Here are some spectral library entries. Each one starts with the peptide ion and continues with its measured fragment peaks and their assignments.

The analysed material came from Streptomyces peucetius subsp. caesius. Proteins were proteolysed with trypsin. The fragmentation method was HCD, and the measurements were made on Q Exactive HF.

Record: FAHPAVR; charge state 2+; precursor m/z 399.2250
70.066 22 imm. P
72.081 11 imm. V
84.081 12
86.072 4
86.097 15
87.079 12
102.055 4
110.063 6
110.072 100 imm. H
110.080 7
112.087 9 imm. R-NH3
120.081 23 imm. F
129.103 11
136.076 4
138.067 4
141.103 4 internal PA-CO
169.097 4 internal PA
175.119 28 y1
183.124 10
191.118 13 a2
209.104 11 internal AH
221.642 5 y4^2+
225.422 8
249.451 3
281.165 14
290.173 20 y5^2+
301.518 7
312.182 5
325.690 5 y6^2+
338.161 11 b3-H2O
345.226 4 y3
356.171 13 b3
381.214 5
412.165 5
425.250 7 y4-NH3
438.174 5
442.210 5
442.278 91 y4
527.190 4
579.339 5 y5
Conf.: 0.99

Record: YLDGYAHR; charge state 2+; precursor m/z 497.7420
70.066 6
72.081 3
79.812 2
84.045 2
84.081 6
86.097 24 imm. L/I
91.055 3
110.071 6 imm. H
112.087 3 imm. R-NH3
115.087 2
119.049 3
120.080 2
127.087 3
129.102 9
136.076 100 imm. Y
158.093 2 y1-NH3
172.071 4
175.119 20 y1
183.113 2
201.123 5 internal LD-CO
225.780 5
229.118 3 internal LD
249.160 43 a2
252.146 3
277.154 5 b2
312.178 3 y2
336.119 2 internal DGY
338.180 2
366.191 2 y3-NH3
383.216 6 y3
519.728 3
537.289 4
546.273 3 y4
576.045 2
595.317 4
603.300 24 y5
701.298 2 y6-NH3
708.401 2
718.327 33 y6
831.411 4 y7
Conf.: 0.99

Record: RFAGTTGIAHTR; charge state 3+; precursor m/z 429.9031
102.055 9
110.071 24 imm. H
112.087 9 imm. R-NH3
115.087 23
129.102 30
136.076 10
143.082 25
143.117 26
175.119 43 y1
185.165 9
201.123 46
207.116 22 y3^2+
209.103 14 internal AH
224.628 9
224.654 8
242.635 14 y4^2+
272.124 13
276.166 26 y2
299.659 30
301.499 9
359.029 17
388.231 23
413.226 41 y3
427.245 12
432.235 20 b4
456.755 12
478.748 38
484.263 100 y4
487.301 25
505.290 9 a5
515.272 15 b5-H2O
533.281 14 b5
586.367 15
597.349 10 y5
654.370 29 y6
663.356 12 a7
691.353 64 b7
715.409 9
755.421 9 y7
776.443 16
Conf.: 0.99